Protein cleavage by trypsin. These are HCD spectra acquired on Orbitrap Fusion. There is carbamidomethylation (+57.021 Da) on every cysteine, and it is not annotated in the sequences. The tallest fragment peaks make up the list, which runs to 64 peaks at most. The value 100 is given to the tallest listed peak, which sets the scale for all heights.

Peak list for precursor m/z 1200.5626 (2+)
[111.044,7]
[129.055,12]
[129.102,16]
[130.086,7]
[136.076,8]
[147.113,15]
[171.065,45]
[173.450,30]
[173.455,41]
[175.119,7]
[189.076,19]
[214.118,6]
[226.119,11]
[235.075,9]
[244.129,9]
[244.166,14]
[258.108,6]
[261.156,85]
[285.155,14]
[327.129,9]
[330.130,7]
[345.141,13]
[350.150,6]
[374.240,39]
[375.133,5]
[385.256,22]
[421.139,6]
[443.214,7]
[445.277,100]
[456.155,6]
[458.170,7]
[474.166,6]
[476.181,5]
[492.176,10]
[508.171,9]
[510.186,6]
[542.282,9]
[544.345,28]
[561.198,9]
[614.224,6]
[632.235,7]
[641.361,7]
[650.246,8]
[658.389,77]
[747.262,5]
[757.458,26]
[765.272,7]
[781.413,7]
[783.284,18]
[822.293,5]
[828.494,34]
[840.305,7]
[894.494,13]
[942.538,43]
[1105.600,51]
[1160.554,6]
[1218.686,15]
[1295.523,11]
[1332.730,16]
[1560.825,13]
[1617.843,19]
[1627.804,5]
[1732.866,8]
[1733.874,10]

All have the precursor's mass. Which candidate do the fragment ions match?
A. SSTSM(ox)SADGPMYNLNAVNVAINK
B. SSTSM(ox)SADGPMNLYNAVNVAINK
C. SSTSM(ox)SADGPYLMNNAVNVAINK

The peptide is SSTSM(ox)SADGPMNLYNAVNVAINK (B).

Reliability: near certain, 99%
Marked peaks: 445.277 y4, 261.156 y2, 658.389 y6, 1105.600 y10, 942.538 y9, 374.240 y3, 828.494 y8, 544.345 y5, 757.458 y7, 1617.843 y15, 783.284 b8, 129.102 y1-H2O, 1332.730 y12, 147.113 y1, 1218.686 y11, 285.155 int NAV, 1560.825 y14, 345.141 b4-H2O, 1295.523 b13, 492.176 b5-H2O, 1733.874 y16 M+1, 235.075 int SM(ox), 244.129 y2-NH3, 136.076 immonium Y, 650.246 b7-H2O, 1732.866 y16, 840.305 b9, 765.272 b8-H2O, 130.086 y1-NH3, 641.361 y6-NH3, 421.139 int M(ox)SAD, 214.118 int VN, 258.108 b3-H2O, 510.186 b5, 822.293 b9-H2O